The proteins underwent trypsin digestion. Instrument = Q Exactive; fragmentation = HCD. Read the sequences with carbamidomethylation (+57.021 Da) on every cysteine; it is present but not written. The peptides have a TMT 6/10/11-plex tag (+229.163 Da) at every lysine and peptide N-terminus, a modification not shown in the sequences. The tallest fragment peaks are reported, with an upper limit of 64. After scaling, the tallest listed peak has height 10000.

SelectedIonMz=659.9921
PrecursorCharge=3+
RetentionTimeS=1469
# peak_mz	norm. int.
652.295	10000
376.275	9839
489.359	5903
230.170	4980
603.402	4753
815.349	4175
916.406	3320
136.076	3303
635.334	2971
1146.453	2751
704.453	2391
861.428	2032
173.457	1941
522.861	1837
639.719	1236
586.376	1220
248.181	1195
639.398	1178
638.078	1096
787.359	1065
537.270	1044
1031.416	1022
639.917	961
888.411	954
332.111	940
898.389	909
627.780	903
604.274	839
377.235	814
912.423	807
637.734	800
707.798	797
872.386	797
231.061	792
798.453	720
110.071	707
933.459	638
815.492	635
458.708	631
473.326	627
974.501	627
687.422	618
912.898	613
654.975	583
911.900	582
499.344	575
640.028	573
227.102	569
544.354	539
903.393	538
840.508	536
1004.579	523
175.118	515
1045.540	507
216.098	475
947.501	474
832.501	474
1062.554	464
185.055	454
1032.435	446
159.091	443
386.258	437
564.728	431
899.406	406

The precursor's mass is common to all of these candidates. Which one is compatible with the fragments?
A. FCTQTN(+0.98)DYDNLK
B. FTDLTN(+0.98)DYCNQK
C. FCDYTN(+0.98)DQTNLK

Candidate C. b and y ions matched in the spectrum: 5 for A, 2 for B and 13 for C.

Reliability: 0.95
Marked peaks: b3 (652.295), y1 (376.275), y2 (489.359), cleaved tag (230.170), y3 (603.402), b4 (815.349), b5 (916.406), imm(Y) (136.076), b7 (1146.453), y4 (704.453), y3-NH3 (586.376), a4 (787.359), b2 (537.270), b6 (1031.416), a5 (888.411), b5-H2O (898.389), b1 (377.235), internal N(+0.98)D (231.061), y5-NH3 (815.492), y4-NH3 (687.422), y7-NH3 (1045.540), internal TN (216.098), y5 (832.501), y7 (1062.554)